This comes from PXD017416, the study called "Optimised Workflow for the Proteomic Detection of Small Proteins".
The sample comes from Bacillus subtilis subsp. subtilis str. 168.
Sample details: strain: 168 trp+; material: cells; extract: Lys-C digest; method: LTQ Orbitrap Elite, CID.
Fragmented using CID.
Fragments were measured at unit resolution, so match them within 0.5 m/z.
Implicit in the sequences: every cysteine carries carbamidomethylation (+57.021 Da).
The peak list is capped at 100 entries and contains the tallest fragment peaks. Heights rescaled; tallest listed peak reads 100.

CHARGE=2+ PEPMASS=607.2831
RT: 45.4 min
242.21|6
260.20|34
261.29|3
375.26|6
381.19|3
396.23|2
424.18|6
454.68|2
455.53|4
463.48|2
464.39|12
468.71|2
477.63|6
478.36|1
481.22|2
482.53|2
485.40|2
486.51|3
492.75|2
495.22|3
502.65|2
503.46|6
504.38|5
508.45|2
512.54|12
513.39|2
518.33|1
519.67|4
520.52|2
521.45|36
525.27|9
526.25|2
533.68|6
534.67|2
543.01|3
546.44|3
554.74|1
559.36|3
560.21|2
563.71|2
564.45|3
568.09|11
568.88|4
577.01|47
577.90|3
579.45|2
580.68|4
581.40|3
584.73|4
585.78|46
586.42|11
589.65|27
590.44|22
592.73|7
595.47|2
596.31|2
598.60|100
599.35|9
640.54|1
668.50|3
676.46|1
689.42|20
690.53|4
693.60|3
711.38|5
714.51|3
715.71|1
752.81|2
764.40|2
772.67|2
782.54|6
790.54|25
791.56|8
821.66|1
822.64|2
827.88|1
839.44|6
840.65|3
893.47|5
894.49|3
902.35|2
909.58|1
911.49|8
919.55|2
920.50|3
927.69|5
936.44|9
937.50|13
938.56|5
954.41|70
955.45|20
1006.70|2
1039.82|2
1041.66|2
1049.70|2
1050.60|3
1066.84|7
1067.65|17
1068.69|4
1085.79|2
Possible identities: {"[Carbamyl]-ENHTWQDIK": "90%"}
Matched intensity: 54% | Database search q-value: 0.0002 | Protein's organism: Bacillus subtilis | Precursor neutral mass: 1212.552 Da | Stretches of unproven order: none
Peak assignments: 242.21 [y_2-H2O], 260.20 [y_2], 375.26 [y_3], 396.23 [a_3], 424.18 [b_3], 464.39 [y_7 2+], 512.54 [y_8-H2O 2+], 521.45 [y_8 2+], 525.27 [b_4], 526.25 [b_4 13C], 598.60 [precursor-H2O 2+], 689.42 [y_5], 690.53 [y_5 13C], 711.38 [b_5], 790.54 [y_6], 791.56 [y_6 13C], 839.44 [b_6], 936.44 [b_7-H2O], 937.50 [b_7-NH3], 938.56 [b_7-NH3 13C], 954.41 [b_7], 955.45 [b_7 13C], 1067.65 [b_8], 1068.69 [b_8 13C]